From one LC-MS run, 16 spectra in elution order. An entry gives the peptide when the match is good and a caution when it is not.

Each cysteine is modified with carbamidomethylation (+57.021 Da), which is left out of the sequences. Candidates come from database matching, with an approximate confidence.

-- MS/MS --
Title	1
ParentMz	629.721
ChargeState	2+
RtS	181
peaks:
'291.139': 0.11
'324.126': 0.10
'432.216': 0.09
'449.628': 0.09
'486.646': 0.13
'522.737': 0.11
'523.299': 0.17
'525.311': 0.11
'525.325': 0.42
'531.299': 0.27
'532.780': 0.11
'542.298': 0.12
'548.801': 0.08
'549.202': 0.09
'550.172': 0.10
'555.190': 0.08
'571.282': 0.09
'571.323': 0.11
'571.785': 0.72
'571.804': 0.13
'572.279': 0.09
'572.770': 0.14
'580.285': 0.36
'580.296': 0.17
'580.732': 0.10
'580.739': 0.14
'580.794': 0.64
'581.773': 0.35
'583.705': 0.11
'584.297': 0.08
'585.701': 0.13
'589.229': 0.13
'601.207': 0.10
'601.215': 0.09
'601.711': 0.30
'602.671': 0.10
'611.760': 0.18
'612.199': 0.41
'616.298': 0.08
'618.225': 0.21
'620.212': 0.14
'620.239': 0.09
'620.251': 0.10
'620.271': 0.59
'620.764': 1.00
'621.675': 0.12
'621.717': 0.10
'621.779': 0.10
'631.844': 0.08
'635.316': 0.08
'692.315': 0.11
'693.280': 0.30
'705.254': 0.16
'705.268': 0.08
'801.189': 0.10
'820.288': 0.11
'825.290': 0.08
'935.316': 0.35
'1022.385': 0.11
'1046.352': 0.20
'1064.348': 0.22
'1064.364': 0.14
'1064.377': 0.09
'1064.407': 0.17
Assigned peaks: 618.225 y4 | 705.254 y5 | 820.288 y6 | 935.316 y7 | 1064.364 y8 | 601.215 y9(2+) | 324.126 b3 | 601.207 y4-NH3 | 1046.352 y8-H2O | 580.732 parent-H3PO4(2+)
Proposed peptide: GHEDDSY[+79.9663]EAR, 90%
Elemental formula: C47H68N15O24P; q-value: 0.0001

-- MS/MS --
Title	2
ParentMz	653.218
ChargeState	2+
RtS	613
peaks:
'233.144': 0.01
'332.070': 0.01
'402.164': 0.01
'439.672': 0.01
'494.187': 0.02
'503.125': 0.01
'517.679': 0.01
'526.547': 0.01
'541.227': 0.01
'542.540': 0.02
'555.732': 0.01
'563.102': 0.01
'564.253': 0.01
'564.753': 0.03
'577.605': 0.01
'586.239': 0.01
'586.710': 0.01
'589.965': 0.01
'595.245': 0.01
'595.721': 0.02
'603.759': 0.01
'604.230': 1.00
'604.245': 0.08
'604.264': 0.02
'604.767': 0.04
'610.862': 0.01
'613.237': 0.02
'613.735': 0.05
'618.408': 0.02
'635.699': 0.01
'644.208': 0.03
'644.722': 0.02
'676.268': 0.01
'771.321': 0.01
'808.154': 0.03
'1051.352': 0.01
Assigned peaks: 402.164 y6(2+) | 503.125 b4 | 494.187 y8-H3PO4(2+) | 676.268 b6-H3PO4 | 604.230 parent-H3PO4(2+) | 644.208 parent-H2O(2+)
Proposed peptide: GYS[+79.9663]DRDGY[+79.9663]GR, 90%
Elemental formula: C47H70N16O24P2; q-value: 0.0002

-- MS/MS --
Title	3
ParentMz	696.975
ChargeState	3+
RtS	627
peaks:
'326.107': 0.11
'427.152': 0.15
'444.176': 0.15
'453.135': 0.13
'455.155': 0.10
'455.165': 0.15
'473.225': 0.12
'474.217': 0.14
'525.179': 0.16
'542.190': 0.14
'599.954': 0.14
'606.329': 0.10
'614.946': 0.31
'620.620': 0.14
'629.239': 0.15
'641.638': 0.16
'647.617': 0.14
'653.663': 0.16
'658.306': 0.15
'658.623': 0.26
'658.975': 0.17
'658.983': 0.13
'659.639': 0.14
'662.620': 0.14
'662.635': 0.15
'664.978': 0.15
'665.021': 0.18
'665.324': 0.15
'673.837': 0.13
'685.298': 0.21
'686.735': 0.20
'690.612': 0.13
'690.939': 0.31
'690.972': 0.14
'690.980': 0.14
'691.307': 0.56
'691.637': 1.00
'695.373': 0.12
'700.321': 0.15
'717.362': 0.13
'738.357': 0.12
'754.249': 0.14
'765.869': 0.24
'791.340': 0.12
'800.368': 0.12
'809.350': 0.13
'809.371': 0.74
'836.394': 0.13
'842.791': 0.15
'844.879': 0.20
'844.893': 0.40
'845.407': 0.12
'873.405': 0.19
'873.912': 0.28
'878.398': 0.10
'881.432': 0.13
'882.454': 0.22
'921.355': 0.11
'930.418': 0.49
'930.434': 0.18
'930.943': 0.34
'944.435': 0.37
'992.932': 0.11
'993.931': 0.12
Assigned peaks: 765.869 y13(2+) | 809.371 y14(2+) | 844.893 y15(2+) | 873.405 y16(2+) | 930.418 y17(2+) | 620.620 y17(3+) | 474.217 y4-H3PO4 | 800.368 y14-H2O(2+) | 881.432 y17-H3PO4(2+) | 326.107 b3-H2O | 455.155 b5-NH3 | 542.190 b6-NH3 | 690.972 parent-H2O(3+) | 691.307 parent-NH3(3+) | 691.637 parent-NH3(3+)+i | 873.912 y16(2+)+i
Proposed peptide: NDNGASGQTSESIKKS[+79.9663]EEK, 65% or NDNGASGQTSES[+79.9663]IKKSEEK, 15% or NDNGASGQTS[+79.9663]ESIKKSEEK, 5%

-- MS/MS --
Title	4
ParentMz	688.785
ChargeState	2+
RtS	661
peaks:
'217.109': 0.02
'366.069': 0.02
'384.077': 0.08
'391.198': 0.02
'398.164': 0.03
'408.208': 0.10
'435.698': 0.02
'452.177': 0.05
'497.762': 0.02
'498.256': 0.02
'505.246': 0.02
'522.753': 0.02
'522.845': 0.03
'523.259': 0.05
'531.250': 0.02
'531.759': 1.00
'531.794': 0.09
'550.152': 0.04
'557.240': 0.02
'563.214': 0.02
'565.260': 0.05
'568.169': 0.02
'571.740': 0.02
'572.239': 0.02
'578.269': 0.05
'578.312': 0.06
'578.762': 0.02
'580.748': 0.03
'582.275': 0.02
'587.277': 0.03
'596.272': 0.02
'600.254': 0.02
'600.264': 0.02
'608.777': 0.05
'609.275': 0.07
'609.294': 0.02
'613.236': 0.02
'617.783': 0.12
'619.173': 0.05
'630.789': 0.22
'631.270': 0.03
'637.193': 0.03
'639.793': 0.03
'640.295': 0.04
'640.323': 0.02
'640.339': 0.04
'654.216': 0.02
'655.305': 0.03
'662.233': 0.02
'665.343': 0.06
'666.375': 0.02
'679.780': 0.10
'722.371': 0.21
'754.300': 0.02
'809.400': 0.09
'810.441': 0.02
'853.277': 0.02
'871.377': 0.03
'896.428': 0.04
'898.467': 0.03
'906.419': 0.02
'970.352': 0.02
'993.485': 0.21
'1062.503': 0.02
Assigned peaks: 408.208 y4 | 578.312 y6 | 665.343 y7 | 722.371 y8 | 809.400 y9 | 896.428 y10 | 993.485 y11 | 580.748 y12(2+) | 631.270 y13(2+) | 384.077 b3 | 568.169 b5 | 1062.503 y12-H3PO4 | 531.759 y12-H3PO4(2+) | 571.740 y12-H2O(2+) | 572.239 y12-NH3(2+) | 582.275 y13-H3PO4(2+) | 366.069 b3-H2O | 550.152 b5-H2O | 637.193 b6-H2O | 871.377 b10-H3PO4 | 639.793 parent-H3PO4(2+) | 679.780 parent-H2O(2+) | 640.295 parent-H3PO4(2+)+i
Proposed peptide: DTS[+79.9663]PSSGSAVSSSK, 99%
Elemental formula: C50H86N15O28P

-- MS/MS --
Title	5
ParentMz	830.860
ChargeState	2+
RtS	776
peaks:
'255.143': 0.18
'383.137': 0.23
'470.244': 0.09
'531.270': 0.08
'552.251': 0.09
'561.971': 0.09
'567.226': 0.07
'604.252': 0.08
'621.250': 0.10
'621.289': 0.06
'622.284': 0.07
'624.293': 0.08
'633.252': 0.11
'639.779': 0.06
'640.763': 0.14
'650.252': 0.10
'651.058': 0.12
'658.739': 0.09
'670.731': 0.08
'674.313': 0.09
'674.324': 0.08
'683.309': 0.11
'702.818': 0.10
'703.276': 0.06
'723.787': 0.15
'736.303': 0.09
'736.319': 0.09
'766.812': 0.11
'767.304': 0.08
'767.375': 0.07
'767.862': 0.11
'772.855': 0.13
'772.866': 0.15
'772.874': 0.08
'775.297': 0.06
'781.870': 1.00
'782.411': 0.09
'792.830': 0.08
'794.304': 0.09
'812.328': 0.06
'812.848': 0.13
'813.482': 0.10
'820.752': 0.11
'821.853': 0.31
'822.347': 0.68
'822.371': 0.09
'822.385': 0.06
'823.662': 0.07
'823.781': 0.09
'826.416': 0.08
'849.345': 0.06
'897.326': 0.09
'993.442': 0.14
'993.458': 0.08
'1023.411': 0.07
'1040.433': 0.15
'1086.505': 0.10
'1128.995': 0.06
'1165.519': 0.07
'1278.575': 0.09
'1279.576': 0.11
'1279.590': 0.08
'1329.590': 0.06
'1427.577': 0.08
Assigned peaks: 621.289 y6 | 736.303 y7 | 993.442 y10 | 1278.575 y13 | 766.812 y15(2+) | 383.137 b3 | 567.226 b5 | 812.328 b8 | 1040.433 b10 | 1427.577 b14 | 604.252 y6-NH3 | 674.313 y14-H3PO4(2+) | 650.252 b6-H2O | 794.304 b8-H2O | 1023.411 b10-NH3 | 1086.505 b12-H3PO4 | 640.763 b13-H2O(2+) | 1329.590 b14-H3PO4 | 781.870 parent-H3PO4(2+) | 821.853 parent-H2O(2+) | 822.347 parent-NH3(2+) | 1279.576 y13+i
Proposed peptide: KSS[+79.9663]PSTGSLDSGNESK, 85% or KS[+79.9663]SPSTGSLDSGNESK, 10%
Elemental formula: C62H106N19O32P

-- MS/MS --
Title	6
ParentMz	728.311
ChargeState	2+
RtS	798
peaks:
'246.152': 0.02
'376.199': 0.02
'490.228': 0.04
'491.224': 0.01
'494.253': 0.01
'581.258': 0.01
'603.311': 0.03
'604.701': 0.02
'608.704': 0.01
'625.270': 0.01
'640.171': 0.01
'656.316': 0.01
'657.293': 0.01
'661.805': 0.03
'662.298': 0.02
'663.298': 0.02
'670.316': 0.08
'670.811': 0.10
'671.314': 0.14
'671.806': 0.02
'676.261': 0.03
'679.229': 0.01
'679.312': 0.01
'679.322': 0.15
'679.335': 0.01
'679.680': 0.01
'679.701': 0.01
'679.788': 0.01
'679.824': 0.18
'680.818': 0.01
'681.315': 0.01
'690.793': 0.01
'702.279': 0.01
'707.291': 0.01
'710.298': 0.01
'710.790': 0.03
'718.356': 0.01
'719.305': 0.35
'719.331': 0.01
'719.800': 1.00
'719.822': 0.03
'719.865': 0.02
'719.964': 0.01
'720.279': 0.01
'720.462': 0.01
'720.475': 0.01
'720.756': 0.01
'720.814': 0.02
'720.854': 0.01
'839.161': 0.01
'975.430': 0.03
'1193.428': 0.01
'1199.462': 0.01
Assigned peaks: 246.152 y2 | 490.228 y4 | 603.311 y5 | 975.430 y8 | 1199.462 y10 | 1193.428 b10-NH3 | 679.322 parent-H3PO4(2+) | 719.305 parent-H2O(2+) | 719.800 parent-NH3(2+)
Proposed peptide: QKGS[+79.9663]EENLDEAR, 90%
Elemental formula: C54H91N18O27P; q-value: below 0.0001

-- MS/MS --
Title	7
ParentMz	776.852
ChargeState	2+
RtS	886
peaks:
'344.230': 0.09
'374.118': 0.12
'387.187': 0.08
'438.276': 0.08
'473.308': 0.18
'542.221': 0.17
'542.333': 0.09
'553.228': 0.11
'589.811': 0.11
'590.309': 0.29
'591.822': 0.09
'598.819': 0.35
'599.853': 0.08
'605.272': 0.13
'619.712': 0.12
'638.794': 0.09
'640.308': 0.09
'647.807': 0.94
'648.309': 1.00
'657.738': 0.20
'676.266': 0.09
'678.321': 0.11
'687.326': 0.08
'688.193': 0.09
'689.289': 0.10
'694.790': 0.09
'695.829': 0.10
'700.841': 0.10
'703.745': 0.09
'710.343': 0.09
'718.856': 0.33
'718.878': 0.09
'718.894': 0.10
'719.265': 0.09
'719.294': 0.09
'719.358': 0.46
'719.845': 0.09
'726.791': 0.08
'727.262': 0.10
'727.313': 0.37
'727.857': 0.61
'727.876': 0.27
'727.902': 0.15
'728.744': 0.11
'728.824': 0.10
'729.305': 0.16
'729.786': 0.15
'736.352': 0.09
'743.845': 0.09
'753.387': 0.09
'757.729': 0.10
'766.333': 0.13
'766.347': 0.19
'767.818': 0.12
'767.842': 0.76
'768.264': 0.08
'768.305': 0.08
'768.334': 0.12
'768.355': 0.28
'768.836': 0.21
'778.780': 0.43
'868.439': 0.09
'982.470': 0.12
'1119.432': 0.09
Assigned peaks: 473.308 y4 | 640.308 y5 | 753.387 y6 | 982.470 y8 | 647.807 y11(2+) | 542.333 y5-H3PO4 | 598.819 y11-H3PO4(2+) | 638.794 y11-H2O(2+) | 553.228 b5-H2O | 694.790 b12-H2O(2+) | 727.857 parent-H3PO4(2+) | 767.842 parent-H2O(2+) | 768.334 parent-NH3(2+) | 542.221 int PSQND | 648.309 y11(2+)+i | 768.836 parent-NH3(2+)+i
Proposed peptide: EEPSQNDIS[+79.9663]PKTK, 90%
Elemental formula: C61H102N17O28P; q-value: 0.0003

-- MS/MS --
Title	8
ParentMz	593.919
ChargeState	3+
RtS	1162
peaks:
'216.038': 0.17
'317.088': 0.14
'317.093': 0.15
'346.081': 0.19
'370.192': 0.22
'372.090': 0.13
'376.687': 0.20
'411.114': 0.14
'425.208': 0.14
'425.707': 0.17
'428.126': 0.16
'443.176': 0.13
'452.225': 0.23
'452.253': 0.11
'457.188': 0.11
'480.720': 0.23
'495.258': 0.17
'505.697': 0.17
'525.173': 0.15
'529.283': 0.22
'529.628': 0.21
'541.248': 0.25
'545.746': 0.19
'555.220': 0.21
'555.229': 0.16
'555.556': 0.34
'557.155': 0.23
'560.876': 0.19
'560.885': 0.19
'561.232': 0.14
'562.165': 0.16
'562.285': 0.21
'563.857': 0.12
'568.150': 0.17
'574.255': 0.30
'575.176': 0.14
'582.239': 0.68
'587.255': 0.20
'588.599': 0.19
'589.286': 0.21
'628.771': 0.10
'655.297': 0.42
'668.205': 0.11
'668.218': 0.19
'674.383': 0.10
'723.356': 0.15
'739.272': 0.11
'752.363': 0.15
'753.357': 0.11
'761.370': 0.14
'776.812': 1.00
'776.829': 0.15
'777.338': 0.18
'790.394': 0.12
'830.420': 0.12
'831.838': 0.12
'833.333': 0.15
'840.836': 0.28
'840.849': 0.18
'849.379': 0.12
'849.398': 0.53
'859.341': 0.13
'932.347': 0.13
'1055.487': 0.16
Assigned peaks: 452.225 y3 | 589.286 y4 | 849.398 y6 | 425.208 y6(2+) | 655.297 y10(2+) | 776.812 y11(2+) | 840.836 y12(2+) | 480.720 y7-H2O(2+) | 831.838 y12-H2O(2+) | 443.176 a3 | 575.176 int Y[+79.9663]TET
Proposed peptide: VQY[+79.9663]TETEPYHNYR, 98%
Elemental formula: C76H107N20O28P; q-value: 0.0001

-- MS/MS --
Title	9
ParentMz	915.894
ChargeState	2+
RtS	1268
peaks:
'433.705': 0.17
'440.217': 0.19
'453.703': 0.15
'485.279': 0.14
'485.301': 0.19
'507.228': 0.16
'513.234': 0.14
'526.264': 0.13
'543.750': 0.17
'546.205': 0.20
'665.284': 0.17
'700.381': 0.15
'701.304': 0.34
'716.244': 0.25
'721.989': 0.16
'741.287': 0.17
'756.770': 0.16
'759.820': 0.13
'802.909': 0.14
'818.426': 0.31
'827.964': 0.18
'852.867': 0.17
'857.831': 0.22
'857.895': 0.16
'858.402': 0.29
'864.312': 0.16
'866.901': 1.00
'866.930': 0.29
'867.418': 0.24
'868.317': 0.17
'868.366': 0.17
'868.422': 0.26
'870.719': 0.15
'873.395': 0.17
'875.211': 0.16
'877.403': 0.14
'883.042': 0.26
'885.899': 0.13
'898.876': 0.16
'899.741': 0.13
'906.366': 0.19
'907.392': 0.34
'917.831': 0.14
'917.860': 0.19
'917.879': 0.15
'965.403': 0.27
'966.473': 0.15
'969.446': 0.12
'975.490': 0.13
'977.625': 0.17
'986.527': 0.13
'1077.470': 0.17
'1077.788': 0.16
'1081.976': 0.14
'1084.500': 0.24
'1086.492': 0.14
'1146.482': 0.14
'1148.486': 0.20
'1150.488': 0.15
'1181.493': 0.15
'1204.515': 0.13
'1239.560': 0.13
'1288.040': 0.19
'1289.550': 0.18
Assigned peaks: 485.279 y5 | 868.366 y8 | 965.403 y9 | 867.418 y9-H3PO4 | 866.901 parent-H3PO4(2+) | 907.392 parent-NH3(2+) | 868.422 y9-H3PO4+i
Proposed peptide: RVTNDIS[+79.9663]PESS[+79.9663]PGVGR, 50% or RVTNDIS[+79.9663]PES[+79.9663]SPGVGR, 10%

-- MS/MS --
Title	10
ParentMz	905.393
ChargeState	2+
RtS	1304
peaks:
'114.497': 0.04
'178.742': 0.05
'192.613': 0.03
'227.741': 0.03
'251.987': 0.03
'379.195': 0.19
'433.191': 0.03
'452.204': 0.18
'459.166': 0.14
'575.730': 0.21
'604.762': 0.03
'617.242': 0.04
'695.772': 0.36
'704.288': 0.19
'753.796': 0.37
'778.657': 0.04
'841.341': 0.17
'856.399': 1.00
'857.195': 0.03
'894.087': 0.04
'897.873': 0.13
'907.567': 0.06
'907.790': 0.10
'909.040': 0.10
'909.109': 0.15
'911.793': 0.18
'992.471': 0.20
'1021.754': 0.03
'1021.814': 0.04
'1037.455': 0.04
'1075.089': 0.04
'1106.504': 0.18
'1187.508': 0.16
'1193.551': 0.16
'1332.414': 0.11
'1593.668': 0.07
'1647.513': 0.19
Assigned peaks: 992.471 y9 | 1106.504 y11 | 1193.551 y12 | 841.341 y16(2+) | 459.166 b3 | 617.242 b5 | 856.399 parent-H3PO4(2+)
Proposed peptide: KY[+79.9663]SASSGGLCEEATAAK, 55% or KYSAS[+79.9663]SGGLCEEATAAK, 20% or KYS[+79.9663]ASSGGLCEEATAAK, 15%

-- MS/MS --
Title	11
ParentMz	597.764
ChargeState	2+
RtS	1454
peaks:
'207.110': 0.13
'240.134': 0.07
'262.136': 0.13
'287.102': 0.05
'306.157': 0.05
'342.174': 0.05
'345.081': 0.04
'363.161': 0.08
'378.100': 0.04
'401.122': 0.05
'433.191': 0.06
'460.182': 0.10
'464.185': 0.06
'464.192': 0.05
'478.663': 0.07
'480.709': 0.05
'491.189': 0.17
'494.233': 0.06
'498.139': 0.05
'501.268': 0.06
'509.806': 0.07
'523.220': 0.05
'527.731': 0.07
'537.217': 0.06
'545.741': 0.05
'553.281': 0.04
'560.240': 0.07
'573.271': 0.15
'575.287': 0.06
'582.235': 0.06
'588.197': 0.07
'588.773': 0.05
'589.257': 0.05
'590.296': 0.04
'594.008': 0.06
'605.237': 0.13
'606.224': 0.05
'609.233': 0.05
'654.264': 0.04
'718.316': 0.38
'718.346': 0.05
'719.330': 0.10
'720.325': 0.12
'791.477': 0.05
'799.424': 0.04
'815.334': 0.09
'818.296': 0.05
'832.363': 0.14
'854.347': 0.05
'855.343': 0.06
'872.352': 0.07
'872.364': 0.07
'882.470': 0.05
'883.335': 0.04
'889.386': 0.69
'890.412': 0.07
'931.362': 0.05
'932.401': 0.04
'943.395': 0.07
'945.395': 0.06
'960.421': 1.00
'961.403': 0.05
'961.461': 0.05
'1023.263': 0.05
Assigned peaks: 491.189 y3 | 605.237 y4 | 718.316 y5 | 832.363 y6 | 889.386 y7 | 960.421 y8 | 480.709 y8(2+) | 363.161 b4 | 590.296 b6 | 588.197 y4-NH3 | 815.334 y6-NH3 | 872.352 y7-NH3 | 943.395 y8-NH3 | 545.741 y9-NH3(2+) | 460.182 b5-NH3 | 573.271 b6-NH3 | 207.110 a2 | 589.257 parent-NH3(2+)
Proposed peptide: SFAGNLNTY[+79.9663]K, 99%
Elemental formula: C50H76N13O19P

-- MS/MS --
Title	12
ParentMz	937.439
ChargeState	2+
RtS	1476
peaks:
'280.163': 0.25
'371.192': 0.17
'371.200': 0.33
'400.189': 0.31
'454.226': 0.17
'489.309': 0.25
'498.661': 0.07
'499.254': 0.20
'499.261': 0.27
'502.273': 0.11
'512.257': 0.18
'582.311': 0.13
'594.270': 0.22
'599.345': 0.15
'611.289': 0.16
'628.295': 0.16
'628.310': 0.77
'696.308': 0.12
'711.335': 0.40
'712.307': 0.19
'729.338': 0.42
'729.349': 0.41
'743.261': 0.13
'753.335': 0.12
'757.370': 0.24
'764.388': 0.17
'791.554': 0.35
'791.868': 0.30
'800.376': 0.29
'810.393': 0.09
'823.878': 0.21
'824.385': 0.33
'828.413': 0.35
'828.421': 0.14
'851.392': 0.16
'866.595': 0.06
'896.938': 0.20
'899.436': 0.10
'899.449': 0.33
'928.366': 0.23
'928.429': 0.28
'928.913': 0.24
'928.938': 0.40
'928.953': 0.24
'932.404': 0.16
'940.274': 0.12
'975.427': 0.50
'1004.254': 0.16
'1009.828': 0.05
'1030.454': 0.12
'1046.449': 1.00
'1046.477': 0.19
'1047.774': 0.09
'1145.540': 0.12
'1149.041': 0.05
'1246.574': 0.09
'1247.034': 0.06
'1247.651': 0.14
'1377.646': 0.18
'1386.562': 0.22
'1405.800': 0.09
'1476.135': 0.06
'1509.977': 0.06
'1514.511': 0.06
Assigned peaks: 489.309 y4 | 975.427 y7 | 1046.449 y8 | 1145.540 y9 | 1246.574 y10 | 371.192 b4 | 499.254 b5 | 628.295 b6 | 729.338 b7 | 828.413 b8 | 899.449 b9 | 599.345 y5-H2O | 711.335 b7-H2O | 712.307 b7-NH3 | 810.393 b8-H2O | 928.429 parent-H2O(2+) | 928.913 parent-NH3(2+) | 928.938 parent-H2O(2+)+i
Proposed peptide: VEAAQETVADY[+79.9663]QQTIK, 90%
Elemental formula: C77H125N20O32P; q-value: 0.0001

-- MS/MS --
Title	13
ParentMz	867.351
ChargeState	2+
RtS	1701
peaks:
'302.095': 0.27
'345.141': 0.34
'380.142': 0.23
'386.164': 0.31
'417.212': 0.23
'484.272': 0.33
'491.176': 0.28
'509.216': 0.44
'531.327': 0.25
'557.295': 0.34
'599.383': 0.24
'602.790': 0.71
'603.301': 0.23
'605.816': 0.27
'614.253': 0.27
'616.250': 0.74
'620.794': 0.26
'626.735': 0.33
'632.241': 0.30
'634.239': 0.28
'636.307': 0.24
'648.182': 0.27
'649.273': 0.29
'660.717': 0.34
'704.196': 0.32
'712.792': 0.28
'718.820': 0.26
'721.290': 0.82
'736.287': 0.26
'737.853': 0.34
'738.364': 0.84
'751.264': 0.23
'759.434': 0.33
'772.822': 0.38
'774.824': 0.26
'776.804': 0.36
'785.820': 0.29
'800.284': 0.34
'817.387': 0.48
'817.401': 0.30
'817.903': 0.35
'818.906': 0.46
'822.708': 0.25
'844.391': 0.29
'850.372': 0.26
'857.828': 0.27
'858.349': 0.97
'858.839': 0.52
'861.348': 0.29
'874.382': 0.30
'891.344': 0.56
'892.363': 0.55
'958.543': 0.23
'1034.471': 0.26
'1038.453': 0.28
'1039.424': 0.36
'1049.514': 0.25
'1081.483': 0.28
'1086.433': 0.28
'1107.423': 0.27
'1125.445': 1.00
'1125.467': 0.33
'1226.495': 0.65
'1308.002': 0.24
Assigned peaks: 616.250 y4 | 891.344 y7 | 1125.445 y9 | 1226.495 y10 | 721.290 y12(2+) | 785.820 y13(2+) | 380.142 b3 | 1107.423 y9-H2O | 776.804 y13-H2O(2+) | 491.176 b4-NH3 | 858.349 parent-H2O(2+) | 858.839 parent-NH3(2+) | 345.141 int ESQ
Proposed peptide: YESQTSFGSMY[+79.9663]PTR, 98%
Elemental formula: C72H105N18O28PS; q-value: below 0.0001

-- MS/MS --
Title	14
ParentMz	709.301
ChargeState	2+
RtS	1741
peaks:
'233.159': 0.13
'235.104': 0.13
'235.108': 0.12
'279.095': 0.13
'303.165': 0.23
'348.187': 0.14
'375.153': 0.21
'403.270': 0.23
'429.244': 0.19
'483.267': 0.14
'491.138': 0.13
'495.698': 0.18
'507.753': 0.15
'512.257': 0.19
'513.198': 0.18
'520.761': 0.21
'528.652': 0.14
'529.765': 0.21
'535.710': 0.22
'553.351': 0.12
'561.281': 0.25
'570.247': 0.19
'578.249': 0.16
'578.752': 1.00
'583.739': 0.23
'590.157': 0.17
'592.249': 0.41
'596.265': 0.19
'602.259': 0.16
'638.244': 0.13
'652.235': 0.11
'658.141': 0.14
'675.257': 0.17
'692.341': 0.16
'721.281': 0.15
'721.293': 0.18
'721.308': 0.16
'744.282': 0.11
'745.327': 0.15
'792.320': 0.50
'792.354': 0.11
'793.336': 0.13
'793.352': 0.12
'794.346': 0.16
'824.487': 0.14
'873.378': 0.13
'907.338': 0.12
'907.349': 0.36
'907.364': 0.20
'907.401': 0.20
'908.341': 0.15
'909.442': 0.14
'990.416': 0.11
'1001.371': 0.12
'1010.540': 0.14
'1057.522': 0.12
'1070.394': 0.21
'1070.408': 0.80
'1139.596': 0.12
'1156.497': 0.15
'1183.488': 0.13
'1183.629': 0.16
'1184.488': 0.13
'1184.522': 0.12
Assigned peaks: 721.281 y5 | 792.320 y6 | 907.349 y7 | 1070.408 y8 | 535.710 y8(2+) | 1183.488 y9 | 592.249 y9(2+) | 235.108 b2 | 348.187 b3 | 583.739 y9-NH3(2+) | 1184.488 y9+i
Proposed peptide: YALYDATY[+79.9663]ETK, 99%
Elemental formula: C62H89N12O24P

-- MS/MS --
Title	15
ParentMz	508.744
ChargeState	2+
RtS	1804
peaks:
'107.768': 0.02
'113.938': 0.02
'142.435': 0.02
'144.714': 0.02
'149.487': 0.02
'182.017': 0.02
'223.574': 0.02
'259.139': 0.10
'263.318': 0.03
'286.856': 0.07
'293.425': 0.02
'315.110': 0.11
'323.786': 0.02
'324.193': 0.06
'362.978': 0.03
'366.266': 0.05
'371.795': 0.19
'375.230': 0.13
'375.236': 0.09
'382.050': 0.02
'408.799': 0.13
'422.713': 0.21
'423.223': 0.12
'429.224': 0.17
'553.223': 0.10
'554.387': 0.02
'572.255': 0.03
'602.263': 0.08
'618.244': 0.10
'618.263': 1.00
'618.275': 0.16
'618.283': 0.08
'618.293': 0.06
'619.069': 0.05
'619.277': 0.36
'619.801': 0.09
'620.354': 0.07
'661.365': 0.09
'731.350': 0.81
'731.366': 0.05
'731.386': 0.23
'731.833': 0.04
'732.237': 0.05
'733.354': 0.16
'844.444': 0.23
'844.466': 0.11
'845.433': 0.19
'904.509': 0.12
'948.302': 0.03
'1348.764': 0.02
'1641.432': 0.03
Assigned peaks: 375.236 y3 | 618.263 y4 | 731.350 y5 | 844.444 y6 | 422.713 y6(2+) | 259.139 y2-NH3
Proposed peptide: GDIIY[+79.9663]VTR, 85%
Elemental formula: C42H70N11O16P

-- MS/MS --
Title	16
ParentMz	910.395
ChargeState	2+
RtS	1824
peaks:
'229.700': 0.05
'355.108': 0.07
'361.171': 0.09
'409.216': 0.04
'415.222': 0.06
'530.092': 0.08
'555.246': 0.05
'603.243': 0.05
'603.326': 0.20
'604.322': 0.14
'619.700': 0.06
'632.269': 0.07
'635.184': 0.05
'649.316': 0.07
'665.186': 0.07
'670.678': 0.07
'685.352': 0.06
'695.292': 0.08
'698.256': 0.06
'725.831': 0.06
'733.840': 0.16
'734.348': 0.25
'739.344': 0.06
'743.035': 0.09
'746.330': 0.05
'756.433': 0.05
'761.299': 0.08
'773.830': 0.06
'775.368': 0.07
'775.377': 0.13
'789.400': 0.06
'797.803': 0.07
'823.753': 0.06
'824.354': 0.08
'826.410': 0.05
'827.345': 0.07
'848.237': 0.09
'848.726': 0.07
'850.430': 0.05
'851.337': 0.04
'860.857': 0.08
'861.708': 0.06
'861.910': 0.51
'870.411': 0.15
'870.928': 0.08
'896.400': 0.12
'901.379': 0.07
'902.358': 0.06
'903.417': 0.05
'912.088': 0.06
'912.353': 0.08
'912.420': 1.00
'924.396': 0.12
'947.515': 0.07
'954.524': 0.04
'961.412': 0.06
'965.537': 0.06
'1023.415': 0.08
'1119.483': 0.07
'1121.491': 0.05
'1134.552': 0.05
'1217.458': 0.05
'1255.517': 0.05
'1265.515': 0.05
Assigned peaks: 409.216 y3 | 603.326 y5 | 827.345 y7 | 924.396 y8 | 773.830 y13(2+) | 824.354 y14(2+) | 896.400 b8 | 1217.458 b11 | 826.410 y8-H3PO4 | 954.524 y9-H3PO4 | 775.368 y14-H3PO4(2+) | 1119.483 b11-H3PO4 | 901.379 parent-H2O(2+)
Proposed peptide: TATPPGY[+79.9663]KPGS[+79.9663]PPSFR, 75% or TAT[+79.9663]PPGYKPGS[+79.9663]PPSFR, 10%

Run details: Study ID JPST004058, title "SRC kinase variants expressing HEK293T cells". The analysed material came from Homo sapiens. Experimental condition: strain: HEK293T; material: cell lysate; extract: TiO2 phosphopeptide enrichment. The proteins had been digested by trypsin.